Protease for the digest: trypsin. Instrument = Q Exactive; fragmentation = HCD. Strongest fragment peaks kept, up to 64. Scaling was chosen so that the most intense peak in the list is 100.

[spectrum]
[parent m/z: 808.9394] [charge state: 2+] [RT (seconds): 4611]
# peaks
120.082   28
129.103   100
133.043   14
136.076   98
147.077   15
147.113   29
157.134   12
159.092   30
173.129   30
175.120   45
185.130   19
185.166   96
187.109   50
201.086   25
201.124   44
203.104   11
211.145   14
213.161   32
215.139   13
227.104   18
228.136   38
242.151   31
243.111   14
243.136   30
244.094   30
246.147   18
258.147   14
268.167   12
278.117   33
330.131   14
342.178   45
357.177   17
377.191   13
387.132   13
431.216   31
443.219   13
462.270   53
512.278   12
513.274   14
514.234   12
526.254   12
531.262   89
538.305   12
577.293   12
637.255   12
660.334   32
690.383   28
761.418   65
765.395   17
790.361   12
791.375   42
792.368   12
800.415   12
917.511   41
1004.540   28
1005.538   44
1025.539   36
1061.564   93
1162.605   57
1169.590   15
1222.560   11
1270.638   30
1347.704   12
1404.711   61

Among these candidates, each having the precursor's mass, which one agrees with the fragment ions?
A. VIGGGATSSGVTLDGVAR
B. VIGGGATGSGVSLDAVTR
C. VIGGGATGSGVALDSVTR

(C)
In terms of matched b and y ions, the counts are 6 for A, 9 for B and 12 for C.

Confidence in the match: 99%
Fragment annotation: {"a2": 185.166, "y11": 1061.564, "y7": 761.418, "y16": 1404.711, "y12": 1162.605, "y4": 462.270, "y1": 175.120, "y9": 917.511, "int IGG": 228.136, "b2": 213.161, "y10": 1004.540, "y6": 690.383, "int GGGA": 243.111, "y5": 577.293, "y15": 1347.704, "b7-18": 538.305, "parent-17^2": 800.415}